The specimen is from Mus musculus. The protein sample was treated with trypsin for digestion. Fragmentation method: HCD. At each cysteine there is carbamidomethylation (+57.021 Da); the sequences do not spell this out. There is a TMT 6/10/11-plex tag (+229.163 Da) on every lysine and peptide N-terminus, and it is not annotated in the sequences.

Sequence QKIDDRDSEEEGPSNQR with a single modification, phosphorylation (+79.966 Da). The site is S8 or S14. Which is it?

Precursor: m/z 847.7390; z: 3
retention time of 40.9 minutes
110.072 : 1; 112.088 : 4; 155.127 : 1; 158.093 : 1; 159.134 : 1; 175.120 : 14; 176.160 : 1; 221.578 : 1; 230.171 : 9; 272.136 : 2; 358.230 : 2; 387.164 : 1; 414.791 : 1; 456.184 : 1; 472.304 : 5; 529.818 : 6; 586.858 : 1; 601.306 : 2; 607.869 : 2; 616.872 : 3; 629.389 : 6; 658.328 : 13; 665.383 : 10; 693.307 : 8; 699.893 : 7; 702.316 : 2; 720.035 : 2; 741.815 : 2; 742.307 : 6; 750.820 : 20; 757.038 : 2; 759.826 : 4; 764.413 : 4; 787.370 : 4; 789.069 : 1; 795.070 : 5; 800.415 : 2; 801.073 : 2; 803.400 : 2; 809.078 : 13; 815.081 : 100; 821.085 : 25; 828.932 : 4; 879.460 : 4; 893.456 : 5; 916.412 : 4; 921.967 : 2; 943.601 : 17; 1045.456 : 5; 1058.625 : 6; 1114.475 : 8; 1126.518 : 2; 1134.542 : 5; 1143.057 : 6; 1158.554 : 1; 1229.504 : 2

The modification lies on S8, hence QKIDDRDS(ph)EEEGPSNQR. The fragment evidence, y6 at 658.328, y7 at 787.370 and y9 at 1045.456, agrees with S8 but not with S14.

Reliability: 0.99
Annotated peaks:
* 175.120 = y1
* 601.306 = y5
* 658.328 = y6
* 787.370 = y7
* 916.412 = y8
* 1045.456 = y9
* 358.230 = b1
* 414.791 = b3++
* 943.601 = b4
* 472.304 = b4++
* 1058.625 = b5
* 529.818 = b5++
* 607.869 = b6++
* 665.383 = b7++
* 158.093 = y1-NH3
* 1114.475 = y10-H3PO4
* 1229.504 = y11-H3PO4
* 693.307 = y12-H3PO4++
* 750.820 = y13-H3PO4++
* 699.893 = b8-H3PO4++
* 764.413 = b9-H3PO4++
* 828.932 = b10-H3PO4++
* 893.456 = b11-H3PO4++
* 921.967 = b12-H3PO4++
* 815.081 = parent-H3PO4+++
* 272.136 = int. DR
* 387.164 = int. DDR
* 112.088 = immonium R-NH3
* 230.171 = cleaved tag